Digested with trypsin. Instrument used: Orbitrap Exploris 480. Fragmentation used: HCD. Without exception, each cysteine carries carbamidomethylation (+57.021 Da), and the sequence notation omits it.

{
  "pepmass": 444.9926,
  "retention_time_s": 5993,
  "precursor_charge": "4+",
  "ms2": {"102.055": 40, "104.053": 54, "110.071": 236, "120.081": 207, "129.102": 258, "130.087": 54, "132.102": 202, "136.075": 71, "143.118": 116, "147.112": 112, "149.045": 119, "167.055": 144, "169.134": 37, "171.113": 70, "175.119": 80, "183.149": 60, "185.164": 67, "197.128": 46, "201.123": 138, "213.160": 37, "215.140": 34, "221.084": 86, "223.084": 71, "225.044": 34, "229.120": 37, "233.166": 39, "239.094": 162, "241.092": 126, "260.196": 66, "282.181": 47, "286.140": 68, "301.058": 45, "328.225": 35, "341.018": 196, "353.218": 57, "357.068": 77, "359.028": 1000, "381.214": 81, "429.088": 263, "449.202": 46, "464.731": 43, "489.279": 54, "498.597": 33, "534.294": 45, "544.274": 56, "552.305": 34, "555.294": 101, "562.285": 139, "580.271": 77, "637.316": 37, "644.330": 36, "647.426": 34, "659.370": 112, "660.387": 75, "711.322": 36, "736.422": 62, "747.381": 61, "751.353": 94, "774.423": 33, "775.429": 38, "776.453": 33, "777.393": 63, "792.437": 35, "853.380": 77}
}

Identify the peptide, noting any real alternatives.
LGLTKEDFHAIYELK
Posterior probability: 99%
Runners-up: none

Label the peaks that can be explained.
imm. E	102.055
imm. H	110.071
imm. F	120.081
y(1)-H2O	129.102
y(1)-NH3	130.087
imm. Y	136.075
a(2)	143.118
y(1)	147.112
b(2)	171.113
y(2)	260.196
y(12)(3+)	498.597
y(4)-H2O	534.294
y(4)	552.305
y(14)(3+)	555.294
y(6)	736.422
y(12)(2+)	747.381

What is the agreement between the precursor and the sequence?
Theory gives m/z 444.9937; the error is then -2.5 ppm.

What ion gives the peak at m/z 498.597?
Assignment for m/z 498.597: y(12)(3+), i.e. the last 12 residues (TKEDFHAIYELK), charge 3+.